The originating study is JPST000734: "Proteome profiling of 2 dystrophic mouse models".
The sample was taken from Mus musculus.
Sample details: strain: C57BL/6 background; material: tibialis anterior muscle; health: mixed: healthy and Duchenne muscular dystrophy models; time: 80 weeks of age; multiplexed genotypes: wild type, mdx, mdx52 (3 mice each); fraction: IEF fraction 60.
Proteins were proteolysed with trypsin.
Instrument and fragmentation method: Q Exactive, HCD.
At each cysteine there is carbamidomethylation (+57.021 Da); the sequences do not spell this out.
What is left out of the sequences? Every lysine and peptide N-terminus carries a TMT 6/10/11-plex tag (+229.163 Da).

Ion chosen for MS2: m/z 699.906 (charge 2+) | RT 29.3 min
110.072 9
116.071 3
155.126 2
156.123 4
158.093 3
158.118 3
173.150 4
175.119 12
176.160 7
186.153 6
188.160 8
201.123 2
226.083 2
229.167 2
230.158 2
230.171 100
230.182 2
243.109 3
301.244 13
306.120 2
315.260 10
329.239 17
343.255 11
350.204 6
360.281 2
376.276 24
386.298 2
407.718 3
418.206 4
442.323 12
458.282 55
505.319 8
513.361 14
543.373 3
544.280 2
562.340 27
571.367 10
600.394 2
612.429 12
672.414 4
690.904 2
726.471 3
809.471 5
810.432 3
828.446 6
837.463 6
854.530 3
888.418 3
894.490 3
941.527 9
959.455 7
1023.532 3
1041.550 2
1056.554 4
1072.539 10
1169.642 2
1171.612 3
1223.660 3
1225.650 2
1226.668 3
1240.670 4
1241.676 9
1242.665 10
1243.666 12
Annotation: 110.07 imm. H, 230.17 tag ion, 315.26 a1, 343.26 b1, 350.20 y4(2+), 376.28 y1, 458.28 b2, 505.32 y2, 543.37 a3, 562.34 y3, 571.37 b3, 690.90 precursor-18(2+), 809.47 a5, 810.43 y5-18, 828.45 y5, 837.46 b5, 894.49 b6, 941.53 y6, 1023.53 b7, 1056.55 y7
Candidate sequences:
1. LDIEHGEK (high, 99%)
Monoisotopic mass: 1397.7920 Da | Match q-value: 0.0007 | From protein: WD repeat-containing protein 53 (Wdr53, Q9DB94) | Observed mass: 1397.797 Da | Order taken from the database: none
Likely interfering peptide: VLAVNQENER/2 at m/z 700.89, with 175.12 y1, 418.21 y3, 442.32 b2, 513.36 b3, 612.43 b4, 726.47 b5, 854.53 b6, 888.42 y7, 959.46 y8, 1072.54 y9